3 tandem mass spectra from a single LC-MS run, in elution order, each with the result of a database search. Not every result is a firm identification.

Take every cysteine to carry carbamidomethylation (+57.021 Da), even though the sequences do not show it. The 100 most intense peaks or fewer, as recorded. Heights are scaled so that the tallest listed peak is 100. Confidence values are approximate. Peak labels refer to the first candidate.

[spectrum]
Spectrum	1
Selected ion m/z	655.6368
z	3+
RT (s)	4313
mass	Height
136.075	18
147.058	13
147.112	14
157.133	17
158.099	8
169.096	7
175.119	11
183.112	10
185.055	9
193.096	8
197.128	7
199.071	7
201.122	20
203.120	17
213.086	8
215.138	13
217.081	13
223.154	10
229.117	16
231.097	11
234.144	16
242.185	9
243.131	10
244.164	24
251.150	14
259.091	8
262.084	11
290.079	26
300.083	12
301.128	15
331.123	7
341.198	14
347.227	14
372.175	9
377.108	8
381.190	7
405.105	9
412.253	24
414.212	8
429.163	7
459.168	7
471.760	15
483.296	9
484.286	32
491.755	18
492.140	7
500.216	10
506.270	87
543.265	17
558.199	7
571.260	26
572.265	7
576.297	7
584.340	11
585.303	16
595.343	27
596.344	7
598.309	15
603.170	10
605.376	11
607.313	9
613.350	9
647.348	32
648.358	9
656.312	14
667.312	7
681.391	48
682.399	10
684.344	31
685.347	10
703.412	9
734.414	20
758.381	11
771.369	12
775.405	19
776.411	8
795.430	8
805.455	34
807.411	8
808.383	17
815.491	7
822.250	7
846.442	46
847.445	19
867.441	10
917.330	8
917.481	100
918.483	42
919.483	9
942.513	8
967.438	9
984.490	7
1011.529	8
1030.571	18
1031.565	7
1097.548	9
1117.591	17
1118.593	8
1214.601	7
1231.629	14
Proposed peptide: no peptide assigned

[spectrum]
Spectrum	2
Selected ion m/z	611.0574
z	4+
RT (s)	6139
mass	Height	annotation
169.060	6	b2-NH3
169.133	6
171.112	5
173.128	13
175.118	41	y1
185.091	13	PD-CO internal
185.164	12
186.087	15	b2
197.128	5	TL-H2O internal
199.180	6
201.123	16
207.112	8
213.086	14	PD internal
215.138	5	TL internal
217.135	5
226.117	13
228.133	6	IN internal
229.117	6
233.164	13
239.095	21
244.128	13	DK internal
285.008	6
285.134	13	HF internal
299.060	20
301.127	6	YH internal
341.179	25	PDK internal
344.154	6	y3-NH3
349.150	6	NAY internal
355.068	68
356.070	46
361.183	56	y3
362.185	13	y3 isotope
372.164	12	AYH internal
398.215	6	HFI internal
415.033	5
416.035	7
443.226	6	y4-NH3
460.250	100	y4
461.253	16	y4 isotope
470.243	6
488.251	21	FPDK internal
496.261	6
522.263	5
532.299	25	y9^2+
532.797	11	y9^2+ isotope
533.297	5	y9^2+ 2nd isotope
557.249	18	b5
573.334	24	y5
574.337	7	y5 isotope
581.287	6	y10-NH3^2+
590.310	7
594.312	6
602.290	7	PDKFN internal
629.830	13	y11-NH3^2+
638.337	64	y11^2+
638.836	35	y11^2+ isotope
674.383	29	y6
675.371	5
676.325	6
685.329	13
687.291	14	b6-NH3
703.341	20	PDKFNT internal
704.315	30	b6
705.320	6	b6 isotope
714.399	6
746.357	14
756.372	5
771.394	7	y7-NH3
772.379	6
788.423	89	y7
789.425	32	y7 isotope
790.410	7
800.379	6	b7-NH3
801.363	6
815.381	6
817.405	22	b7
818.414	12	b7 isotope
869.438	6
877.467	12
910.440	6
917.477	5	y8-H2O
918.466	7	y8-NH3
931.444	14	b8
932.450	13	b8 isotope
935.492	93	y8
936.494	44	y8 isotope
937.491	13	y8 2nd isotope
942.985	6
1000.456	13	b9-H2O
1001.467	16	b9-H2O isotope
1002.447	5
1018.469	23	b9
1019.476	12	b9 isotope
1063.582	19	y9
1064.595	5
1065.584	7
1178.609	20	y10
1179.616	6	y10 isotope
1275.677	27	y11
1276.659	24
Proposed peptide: ANAYHFINSFPDKFNTLVGER isolated at M+1 (0.99)

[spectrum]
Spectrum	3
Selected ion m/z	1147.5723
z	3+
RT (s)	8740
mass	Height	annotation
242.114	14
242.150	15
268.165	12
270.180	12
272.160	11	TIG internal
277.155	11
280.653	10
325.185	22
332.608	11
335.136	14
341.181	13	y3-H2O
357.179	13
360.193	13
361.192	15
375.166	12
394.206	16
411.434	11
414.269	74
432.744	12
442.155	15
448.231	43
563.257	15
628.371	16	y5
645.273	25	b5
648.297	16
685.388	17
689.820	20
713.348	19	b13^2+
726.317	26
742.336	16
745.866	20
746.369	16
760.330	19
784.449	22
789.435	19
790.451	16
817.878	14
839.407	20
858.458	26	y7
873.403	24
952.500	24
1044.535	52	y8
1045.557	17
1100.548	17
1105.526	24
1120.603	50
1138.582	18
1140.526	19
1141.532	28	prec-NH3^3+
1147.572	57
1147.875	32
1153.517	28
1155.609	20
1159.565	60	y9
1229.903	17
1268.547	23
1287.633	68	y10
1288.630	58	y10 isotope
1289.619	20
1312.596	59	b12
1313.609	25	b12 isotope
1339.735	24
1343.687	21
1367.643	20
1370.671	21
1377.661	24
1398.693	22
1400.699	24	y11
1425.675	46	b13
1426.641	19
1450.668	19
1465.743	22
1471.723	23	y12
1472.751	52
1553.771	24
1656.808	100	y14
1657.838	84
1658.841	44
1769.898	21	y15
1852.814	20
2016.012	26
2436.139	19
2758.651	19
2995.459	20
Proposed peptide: WSYAHGPSDTPLLGSTIGQALQDWTELRPDK isolated at M+1 (0.90)

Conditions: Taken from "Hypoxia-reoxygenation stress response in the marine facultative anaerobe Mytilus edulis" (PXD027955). The sample derives from Mytilus edulis. Sample details: material: digestive gland mitochondria; extract: phosphoprotein enrichment; treatment: hypoxia-reoxygenation (10 min anoxia, 15 min reoxygenation). Digestion of the proteins employed trypsin. The data come from Q Exactive.